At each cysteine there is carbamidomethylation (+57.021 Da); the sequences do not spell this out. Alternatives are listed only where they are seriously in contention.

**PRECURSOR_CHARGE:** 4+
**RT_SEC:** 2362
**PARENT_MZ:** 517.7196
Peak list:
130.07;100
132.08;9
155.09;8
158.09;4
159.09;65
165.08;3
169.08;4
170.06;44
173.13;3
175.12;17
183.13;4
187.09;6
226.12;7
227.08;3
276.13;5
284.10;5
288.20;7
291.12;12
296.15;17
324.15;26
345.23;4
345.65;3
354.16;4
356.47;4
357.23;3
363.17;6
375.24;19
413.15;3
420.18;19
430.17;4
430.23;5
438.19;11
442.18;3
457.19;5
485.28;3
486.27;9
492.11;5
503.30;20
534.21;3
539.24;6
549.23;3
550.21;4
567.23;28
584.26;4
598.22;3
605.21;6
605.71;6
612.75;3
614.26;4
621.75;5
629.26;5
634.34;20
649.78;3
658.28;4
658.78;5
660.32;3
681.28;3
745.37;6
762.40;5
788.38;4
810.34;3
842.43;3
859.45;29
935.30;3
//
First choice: no peptide assigned
Neutral mass: 2066.849 Da

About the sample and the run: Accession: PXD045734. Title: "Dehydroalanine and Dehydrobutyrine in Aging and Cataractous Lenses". Taxon: Homo sapiens. Sample details: material: lens fiber cells; extract: urea-insoluble fraction. The protease here was trypsin. Instrument and fragmentation method: Q Exactive, HCD.